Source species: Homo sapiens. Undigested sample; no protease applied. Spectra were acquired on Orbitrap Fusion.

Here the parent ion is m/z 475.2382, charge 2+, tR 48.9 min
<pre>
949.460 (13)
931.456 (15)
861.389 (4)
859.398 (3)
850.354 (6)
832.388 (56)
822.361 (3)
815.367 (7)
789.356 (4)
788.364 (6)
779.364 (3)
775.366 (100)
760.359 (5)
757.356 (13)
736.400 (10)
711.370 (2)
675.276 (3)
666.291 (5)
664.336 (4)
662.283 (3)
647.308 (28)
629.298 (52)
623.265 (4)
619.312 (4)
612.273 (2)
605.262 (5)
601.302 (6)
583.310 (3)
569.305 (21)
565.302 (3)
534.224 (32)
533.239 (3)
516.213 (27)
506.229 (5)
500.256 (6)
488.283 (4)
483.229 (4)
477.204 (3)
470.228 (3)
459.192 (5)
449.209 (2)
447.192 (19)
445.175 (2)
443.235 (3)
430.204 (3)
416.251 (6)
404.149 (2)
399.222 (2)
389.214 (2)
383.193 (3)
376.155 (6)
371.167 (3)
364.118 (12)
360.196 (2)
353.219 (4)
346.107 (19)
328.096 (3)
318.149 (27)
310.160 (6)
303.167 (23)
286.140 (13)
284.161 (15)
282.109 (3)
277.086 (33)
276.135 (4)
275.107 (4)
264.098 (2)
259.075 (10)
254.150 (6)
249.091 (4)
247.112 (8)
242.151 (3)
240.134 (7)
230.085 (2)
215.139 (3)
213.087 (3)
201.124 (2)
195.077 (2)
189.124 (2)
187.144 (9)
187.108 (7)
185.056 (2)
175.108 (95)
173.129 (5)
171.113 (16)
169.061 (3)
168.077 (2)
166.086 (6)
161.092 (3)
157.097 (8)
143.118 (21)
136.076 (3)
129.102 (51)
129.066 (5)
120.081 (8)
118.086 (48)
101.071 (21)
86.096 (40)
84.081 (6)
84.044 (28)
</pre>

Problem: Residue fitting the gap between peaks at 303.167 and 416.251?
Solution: The peaks are 113.084 apart, matching leucine or isoleucine (L/I) with residue mass 113.084.

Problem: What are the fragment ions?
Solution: 118.086 y1 +V, 175.108 y2 +G, 303.167 y3 +Q, 416.251 y4 +I, 779.364 y7 +M[Oxidation]ES, 171.113 b2 +AV, 318.149 b3 +M[Oxidation], 447.192 b4 +E, 534.224 b5 +S, 647.308 b6 +I, 775.366 b7 +Q, 832.388 b8 +G, 157.097 y2-H2O, 286.140 y3-NH3, 399.222 y4-NH3, 254.150 b3-CH4SO, 383.193 b4-CH4SO, 470.228 b5-CH4SO, 516.213 b5-H2O, 583.310 b6-CH4SO, 629.298 b6-H2O, 711.370 b7-CH4SO, 757.356 b7-H2O, 815.367 b8-NH3, 143.118 a2, 506.229 a5, 619.312 a6, 443.235 precursor-CH4SO++, 173.129 int. SI-CO, 201.124 int. SI, 242.151 int. IQ, 247.112 int. VM[Oxidation], 249.091 int. M[Oxidation]E-CO, 259.075 int. M[Oxidation]E-H2O, 277.086 int. M[Oxidation]E, 346.107 int. M[Oxidation]ES-H2O, 364.118 int. M[Oxidation]ES, 376.155 int. VM[Oxidation]E, 477.204 int. M[Oxidation]ESI, 84.044 imm(E-H2O), 86.096 imm(L/I), 101.071 imm(Q)

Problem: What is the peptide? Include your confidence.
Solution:
1. AVM[Oxidation]ESIQGV (prob. 99%)

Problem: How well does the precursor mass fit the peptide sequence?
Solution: Computed m/z 475.2366, giving +3.4 ppm error.

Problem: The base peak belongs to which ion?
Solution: Identity of m/z 775.366: b7 - the first 7 residues (AVMESIQ), charge 1+.

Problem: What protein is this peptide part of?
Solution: Ubiquitin carboxyl-terminal hydrolase 28 (USP28, Q96RU2), residues 1063 to 1071.

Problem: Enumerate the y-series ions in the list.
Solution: y1, y2, y3, y4 and y7.